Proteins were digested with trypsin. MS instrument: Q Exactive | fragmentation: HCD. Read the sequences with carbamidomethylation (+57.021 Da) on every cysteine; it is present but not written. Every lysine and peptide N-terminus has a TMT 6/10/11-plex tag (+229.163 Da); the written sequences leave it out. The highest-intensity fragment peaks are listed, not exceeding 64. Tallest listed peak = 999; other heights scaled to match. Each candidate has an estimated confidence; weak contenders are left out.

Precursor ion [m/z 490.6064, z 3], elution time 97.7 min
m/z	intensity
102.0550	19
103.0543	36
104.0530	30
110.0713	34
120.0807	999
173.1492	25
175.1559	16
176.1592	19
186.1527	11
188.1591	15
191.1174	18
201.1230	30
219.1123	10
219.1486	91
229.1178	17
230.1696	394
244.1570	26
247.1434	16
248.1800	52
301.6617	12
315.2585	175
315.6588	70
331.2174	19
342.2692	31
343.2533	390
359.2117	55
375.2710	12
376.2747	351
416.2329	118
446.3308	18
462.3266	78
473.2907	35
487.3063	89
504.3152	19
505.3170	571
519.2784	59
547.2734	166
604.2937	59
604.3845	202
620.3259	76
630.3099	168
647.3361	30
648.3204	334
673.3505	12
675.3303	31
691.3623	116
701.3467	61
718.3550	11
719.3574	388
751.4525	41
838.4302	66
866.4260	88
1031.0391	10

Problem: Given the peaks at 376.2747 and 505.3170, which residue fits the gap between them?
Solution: Observed difference: 129.0423. Matching residue: glutamate (E). Residue mass: 129.0426.

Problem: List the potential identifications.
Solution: {"EGMTAFVEK": "high"}

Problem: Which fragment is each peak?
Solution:
Imm-E: 102.0550
Imm-M: 104.0530
Imm-F: 120.0807
int. AF-CO: 191.1174
int. VE-CO: 201.1230
int. AF: 219.1123
int. FV-CO: 219.1486
int. VE: 229.1178
tag ion: 230.1696
y2-H2O++: 244.1570
int. FV: 247.1434
a1: 331.2174
b1: 359.2117
y1: 376.2747
b2: 416.2329
y2-H2O: 487.3063
y2: 505.3170
a3: 519.2784
b3: 547.2734
y3: 604.3845
a4: 620.3259
b4-H2O: 630.3099
b4: 648.3204
a5: 691.3623
b5-H2O: 701.3467
b5: 719.3574
y4: 751.4525
a6: 838.4302
b6: 866.4260